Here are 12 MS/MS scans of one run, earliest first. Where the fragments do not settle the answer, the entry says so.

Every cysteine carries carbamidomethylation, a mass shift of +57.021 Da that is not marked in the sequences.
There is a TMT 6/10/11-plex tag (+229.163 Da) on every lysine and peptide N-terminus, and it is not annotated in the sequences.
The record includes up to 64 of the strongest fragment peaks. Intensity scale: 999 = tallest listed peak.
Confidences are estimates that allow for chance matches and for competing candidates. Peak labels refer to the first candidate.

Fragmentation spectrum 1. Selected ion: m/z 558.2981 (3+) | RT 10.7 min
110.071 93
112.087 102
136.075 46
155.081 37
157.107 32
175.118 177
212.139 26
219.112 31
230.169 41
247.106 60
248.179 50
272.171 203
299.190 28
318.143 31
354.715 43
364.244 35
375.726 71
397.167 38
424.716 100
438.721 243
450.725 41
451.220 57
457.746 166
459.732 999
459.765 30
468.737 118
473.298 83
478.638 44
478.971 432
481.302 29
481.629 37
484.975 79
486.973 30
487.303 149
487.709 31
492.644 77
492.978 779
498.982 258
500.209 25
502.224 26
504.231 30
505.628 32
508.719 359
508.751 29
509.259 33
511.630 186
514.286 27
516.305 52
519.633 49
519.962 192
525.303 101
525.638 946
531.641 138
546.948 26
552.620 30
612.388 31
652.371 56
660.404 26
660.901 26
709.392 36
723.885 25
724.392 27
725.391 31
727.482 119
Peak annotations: none made
First choice: not identified

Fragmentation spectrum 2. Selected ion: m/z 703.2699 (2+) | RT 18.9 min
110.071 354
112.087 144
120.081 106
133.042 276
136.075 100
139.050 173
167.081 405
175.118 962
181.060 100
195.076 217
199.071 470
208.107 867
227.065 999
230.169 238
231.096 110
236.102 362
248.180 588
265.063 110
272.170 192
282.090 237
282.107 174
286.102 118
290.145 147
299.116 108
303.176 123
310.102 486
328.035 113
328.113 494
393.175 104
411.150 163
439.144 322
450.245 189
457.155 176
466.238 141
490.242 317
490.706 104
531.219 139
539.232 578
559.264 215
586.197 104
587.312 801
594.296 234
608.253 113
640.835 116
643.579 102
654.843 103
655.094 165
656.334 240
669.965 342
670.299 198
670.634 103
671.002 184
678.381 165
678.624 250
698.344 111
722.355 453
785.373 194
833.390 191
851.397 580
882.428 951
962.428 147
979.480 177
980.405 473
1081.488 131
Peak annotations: none made
First choice: none found

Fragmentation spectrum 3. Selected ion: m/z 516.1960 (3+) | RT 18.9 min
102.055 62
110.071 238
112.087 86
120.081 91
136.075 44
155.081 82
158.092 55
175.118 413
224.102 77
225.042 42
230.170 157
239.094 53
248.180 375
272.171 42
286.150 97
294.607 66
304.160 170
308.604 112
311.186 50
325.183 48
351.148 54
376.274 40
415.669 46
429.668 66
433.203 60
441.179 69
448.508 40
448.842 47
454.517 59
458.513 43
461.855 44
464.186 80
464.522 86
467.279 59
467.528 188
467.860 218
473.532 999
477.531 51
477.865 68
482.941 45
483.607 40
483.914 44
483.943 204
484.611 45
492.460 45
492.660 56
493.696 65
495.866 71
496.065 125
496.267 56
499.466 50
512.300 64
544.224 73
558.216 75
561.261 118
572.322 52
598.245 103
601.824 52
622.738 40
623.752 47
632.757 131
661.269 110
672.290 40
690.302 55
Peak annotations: none made
First choice: unassigned

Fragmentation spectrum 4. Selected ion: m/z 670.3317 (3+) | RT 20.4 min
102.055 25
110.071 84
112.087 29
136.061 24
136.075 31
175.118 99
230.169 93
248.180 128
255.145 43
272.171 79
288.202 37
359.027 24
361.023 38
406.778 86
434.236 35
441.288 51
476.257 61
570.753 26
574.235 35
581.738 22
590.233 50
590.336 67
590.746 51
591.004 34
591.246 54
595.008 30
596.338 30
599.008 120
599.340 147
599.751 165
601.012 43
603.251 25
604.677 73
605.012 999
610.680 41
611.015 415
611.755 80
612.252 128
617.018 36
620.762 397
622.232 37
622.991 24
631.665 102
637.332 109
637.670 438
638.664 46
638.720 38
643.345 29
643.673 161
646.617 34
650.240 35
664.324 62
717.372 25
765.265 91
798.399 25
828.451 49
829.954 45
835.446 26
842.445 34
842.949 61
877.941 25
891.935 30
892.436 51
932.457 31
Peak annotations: 175.118: y1 | 272.171: y2 | 717.372: y6 | 932.457: y9 | 255.145: y2-NH3 | 406.778: b3-H3PO4(2+) | 637.670: prec-H3PO4(3+) | 664.324: prec-H2O(3+) | 112.087: Imm-R-NH3 | 230.169: cleaved tag
First choice: RKS[Phospho]S[Phospho]GGTACLTPR
ID confidence: weak, 55%
Other candidates: RKS[Phospho]SGGT[Phospho]ACLTPR - very weak, 5%
Same sequence; the site is what is uncertain.

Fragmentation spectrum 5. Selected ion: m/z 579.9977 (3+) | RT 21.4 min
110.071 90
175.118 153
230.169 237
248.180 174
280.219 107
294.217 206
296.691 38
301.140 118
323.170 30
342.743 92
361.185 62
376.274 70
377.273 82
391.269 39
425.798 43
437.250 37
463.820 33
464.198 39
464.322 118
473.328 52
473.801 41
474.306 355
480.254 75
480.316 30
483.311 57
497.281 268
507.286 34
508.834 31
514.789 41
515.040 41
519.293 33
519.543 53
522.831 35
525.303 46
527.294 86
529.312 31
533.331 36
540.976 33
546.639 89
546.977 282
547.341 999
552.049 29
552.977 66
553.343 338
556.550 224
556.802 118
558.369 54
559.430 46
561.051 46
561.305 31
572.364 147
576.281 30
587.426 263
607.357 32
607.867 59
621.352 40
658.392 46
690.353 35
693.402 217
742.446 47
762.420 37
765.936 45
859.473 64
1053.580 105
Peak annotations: 175.118: y1 | 497.281: y4 | 693.402: y6 | 576.281: y10(2+) | 587.426: b1 | 294.217: b1(2+) | 342.743: b2(2+) | 391.269: b3(2+) | 621.352: b7(2+) | 480.254: y4-NH3 | 762.420: y7-H3PO4 | 859.473: y8-H3PO4 | 1053.580: y10-H3PO4 | 527.294: y10-H3PO4(2+) | 474.306: b5-H3PO4(2+) | 522.831: b6-H3PO4(2+) | 572.364: b7-H3PO4(2+) | 559.430: a1 | 547.341: prec-H3PO4(3+) | 323.170: PPQ internal | 519.293: PVPPQ internal | 230.169: cleaved tag
First choice: KPPPS[Phospho]PVPPQR
ID confidence: strong, 90%
Other candidates: none in contention
Calculated monoisotopic mass: 1736.9744 Da
Cleavages seen: 6 of 10
Protein: Coiled-coil and C2 domain-containing protein 1B (cc2d1a, A0A8M1Q7L9)

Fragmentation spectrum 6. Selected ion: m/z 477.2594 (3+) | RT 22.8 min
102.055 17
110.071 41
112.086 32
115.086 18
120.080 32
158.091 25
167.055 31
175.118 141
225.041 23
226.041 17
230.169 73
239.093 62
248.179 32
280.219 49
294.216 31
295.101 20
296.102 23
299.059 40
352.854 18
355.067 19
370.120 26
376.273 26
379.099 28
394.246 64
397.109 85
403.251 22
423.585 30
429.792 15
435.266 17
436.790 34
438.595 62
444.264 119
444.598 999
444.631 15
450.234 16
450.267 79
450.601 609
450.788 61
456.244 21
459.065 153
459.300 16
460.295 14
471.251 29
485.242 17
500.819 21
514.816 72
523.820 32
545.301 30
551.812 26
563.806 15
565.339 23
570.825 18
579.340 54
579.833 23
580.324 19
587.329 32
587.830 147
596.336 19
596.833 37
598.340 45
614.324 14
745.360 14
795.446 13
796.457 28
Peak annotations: 175.118: y1 | 545.301: y4 | 294.216: b1(2+) | 563.806: b5(2+) | 158.091: y1-NH3 | 614.324: y5-H3PO4 | 745.360: y6-H3PO4 | 394.246: b3-H3PO4(2+) | 450.788: b4-H3PO4(2+) | 514.816: b5-H3PO4(2+) | 579.340: b6-H3PO4(2+) | 444.598: prec-H3PO4(3+) | 471.251: prec-H2O(3+) | 102.055: Imm-E | 112.086: Imm-R-NH3 | 230.169: cleaved tag
First choice: KMS[Phospho]LQER
ID confidence: strong, 95%
Other candidates: none in contention
Calculated monoisotopic mass: 1428.7566 Da
Cleavages seen: 4 of 6
Protein: Calcium/calmodulin-dependent protein kinase kinase 1 isoform X1 (camkk1a, A0AC58JIZ0)

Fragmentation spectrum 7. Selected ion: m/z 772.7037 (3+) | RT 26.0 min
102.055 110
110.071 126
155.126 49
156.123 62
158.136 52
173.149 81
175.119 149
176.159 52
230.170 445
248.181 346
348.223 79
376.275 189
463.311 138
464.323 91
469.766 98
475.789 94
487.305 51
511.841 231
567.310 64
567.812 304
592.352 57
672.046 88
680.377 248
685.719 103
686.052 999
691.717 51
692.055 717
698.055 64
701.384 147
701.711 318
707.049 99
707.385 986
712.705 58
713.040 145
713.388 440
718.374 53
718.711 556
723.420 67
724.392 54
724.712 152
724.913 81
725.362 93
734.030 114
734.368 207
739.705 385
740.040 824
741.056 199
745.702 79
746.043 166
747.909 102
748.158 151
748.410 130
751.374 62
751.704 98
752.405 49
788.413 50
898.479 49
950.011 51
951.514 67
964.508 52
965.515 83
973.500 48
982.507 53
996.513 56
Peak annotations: none made
First choice: no peptide assigned

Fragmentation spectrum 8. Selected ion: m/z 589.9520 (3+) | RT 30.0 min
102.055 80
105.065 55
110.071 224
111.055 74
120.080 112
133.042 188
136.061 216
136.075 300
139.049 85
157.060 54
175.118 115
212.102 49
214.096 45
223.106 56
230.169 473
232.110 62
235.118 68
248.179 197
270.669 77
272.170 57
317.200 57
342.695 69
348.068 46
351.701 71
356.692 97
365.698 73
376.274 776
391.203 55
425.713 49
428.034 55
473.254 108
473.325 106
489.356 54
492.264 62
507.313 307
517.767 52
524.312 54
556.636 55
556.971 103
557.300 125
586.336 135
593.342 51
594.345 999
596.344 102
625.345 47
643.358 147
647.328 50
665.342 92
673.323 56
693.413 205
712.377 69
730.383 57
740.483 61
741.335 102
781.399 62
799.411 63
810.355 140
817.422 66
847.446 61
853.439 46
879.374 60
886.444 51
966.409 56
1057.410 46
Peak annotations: 376.274: y1 | 507.313: y2 | 594.345: y3 | 693.413: y4 | 853.439: y5 | 317.200: b1 | 741.335: b5 | 473.254: b3-H3PO4 | 586.336: b4-H3PO4 | 643.358: b5-H3PO4 | 730.383: b6-H3PO4 | 810.355: b6-H2O | 817.422: b7-H3PO4 | 1057.410: b8-H2O | 133.042: Imm-C(cam) | 230.169: cleaved tag
First choice: SSS[Phospho]LGSSCVSMK
ID confidence: weak, 55%
Other candidates: SS[Phospho]SLGSSCVSMK - weak, 40%
Same sequence; the site is what is uncertain.
Protein: NACHT, LRR and PYD domains-containing protein 3 isoform X1 (si:ch73-168d20.1, A0A8M3ANC0)

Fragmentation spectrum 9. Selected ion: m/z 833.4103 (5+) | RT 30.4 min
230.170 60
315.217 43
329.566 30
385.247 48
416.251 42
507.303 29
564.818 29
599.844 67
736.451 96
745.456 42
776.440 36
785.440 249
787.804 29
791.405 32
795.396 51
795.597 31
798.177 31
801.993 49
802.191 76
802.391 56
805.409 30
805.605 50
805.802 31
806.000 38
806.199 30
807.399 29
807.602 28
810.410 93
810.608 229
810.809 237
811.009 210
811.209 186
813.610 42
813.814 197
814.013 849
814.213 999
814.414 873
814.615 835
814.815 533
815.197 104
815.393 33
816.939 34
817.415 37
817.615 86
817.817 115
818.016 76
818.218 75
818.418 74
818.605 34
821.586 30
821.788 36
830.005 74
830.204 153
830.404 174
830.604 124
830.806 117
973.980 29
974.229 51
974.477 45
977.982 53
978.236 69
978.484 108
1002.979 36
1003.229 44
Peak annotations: none made
First choice: no confident match

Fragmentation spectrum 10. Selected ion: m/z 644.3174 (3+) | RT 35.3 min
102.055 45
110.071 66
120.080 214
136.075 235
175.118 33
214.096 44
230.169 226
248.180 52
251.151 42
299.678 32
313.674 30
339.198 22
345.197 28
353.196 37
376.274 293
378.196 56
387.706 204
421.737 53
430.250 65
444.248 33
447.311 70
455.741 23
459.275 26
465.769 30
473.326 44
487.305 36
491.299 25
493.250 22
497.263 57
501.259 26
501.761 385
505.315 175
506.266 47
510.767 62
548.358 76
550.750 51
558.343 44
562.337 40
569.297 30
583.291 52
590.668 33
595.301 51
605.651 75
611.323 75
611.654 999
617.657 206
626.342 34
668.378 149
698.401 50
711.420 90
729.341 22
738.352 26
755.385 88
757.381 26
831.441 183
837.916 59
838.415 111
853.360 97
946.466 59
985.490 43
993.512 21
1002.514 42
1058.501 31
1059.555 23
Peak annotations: 376.274: y1 | 505.315: y2 | 668.378: y3 | 831.441: y4 | 946.466: y5 | 1059.555: y6 | 345.197: b1 | 251.151: b2(2+) | 353.196: b4(2+) | 550.750: b7(2+) | 487.305: y2-H2O | 387.706: b5-H3PO4(2+) | 444.248: b6-H3PO4(2+) | 1002.514: b7-H3PO4 | 501.761: b7-H3PO4(2+) | 583.291: b8-H3PO4(2+) | 729.341: b10-H3PO4(2+) | 611.654: prec-H3PO4(3+) | 102.055: Imm-E | 120.080: Imm-F | 136.075: Imm-Y | 230.169: cleaved tag
First choice: DRFGS[Phospho]IDYYEK
ID confidence: very strong, 99%
Other candidates: none in contention
Calculated monoisotopic mass: 1929.9279 Da
Cleavages seen: 9 of 10
Protein: RNA binding motif protein 4.2 (rbm4.2, Q803F7)

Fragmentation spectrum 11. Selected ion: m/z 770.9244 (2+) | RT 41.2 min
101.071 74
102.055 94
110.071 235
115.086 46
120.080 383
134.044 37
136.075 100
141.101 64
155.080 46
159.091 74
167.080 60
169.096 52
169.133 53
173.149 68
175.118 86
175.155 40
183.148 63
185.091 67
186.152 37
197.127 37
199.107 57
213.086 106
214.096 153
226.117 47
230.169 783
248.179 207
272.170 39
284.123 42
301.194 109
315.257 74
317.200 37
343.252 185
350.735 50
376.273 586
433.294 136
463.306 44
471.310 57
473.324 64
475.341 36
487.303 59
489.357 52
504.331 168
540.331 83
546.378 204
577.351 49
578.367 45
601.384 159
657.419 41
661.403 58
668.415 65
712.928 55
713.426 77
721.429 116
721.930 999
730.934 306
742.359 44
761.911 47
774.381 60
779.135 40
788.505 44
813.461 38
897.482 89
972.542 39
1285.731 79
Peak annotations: 376.273: y1 | 475.341: y2 | 546.378: y3 | 661.403: y4 | 343.252: b1 | 471.310: b2 | 972.542: y7-H3PO4 | 540.331: b3-H3PO4 | 897.482: b6-H3PO4 | 315.257: a1 | 721.930: prec-H3PO4(2+) | 761.911: prec-H2O(2+) | 101.071: Imm-Q | 102.055: Imm-E | 230.169: cleaved tag
First choice: LQS[Phospho]EIDAVK
ID confidence: strong, 95%
Other candidates: none in contention
Calculated monoisotopic mass: 1539.8315 Da
Cleavages seen: 6 of 8
Protein: Keratin, type II cytoskeletal 8 (krt8, Q6NWF6)

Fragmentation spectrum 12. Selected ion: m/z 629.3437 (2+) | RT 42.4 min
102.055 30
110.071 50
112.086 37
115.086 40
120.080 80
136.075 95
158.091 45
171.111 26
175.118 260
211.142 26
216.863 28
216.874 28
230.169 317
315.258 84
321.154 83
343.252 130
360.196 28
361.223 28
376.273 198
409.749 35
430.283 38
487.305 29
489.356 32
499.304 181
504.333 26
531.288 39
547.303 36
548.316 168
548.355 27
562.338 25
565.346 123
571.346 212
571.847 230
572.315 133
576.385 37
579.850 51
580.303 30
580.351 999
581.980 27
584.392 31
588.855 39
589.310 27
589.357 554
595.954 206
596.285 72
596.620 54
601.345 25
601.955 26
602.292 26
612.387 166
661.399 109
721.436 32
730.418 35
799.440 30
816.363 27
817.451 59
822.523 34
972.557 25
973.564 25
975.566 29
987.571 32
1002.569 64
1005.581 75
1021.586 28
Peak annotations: 175.118: y1 | 548.316: y4 | 661.399: y5 | 343.252: b1 | 430.283: b2 | 158.091: y1-NH3 | 321.154: y2-NH3 | 531.288: y4-NH3 | 730.418: y6-H3PO4 | 817.451: y7-H3PO4 | 499.304: b3-H3PO4 | 612.387: b4-H3PO4 | 822.523: b6-H3PO4 | 315.258: a1 | 580.351: prec-H3PO4(2+) | 211.142: IP internal | 112.086: Imm-R-NH3 | 136.075: Imm-Y | 230.169: cleaved tag
First choice: LSS[Phospho]IPLYR
ID confidence: strong, 95%
Other candidates: none in contention
Calculated monoisotopic mass: 1256.6733 Da
Cleavages seen: 5 of 7
Protein: protein-tyrosine-phosphatase (ptpn3, F1QLN8)

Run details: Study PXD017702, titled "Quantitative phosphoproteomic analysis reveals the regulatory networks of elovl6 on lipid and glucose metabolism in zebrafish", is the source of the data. The sample was prepared from Danio rerio. Conditions of this sample: material: liver; extract: IMAC phosphopeptide enrichment; tmt mix: wild type and elovl6 knockout livers. Digestion enzyme: trypsin. Spectra were acquired by HCD fragmentation; the instrument was Q Exactive Plus.